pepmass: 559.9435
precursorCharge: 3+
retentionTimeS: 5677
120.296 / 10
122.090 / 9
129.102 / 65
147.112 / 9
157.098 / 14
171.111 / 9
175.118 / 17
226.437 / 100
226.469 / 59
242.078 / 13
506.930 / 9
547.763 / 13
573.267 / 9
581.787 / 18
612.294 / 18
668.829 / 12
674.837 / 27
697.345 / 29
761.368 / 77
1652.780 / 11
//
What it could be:
- GVGAGLEAAERESFER, probability 90%
Intensity explained: 48%
Protein match: Huntingtin-interacting protein 1 (HIP1, O00291)
Residues: 23-38
Protein's organism: Homo sapiens
Marked peaks:
761.368	y14++
129.102	a2
697.345	y12++
612.294	y10++
175.118	y1
157.098	b2
547.763	y9++
668.829	y11++
171.111	GL internal

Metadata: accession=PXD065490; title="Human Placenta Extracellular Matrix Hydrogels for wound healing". Taxonomy: Homo sapiens. Sample conditions: material: decellularized placental extracellular matrix. Proteolysis was carried out with trypsin. Instrument of acquisition: Orbitrap Exploris 480.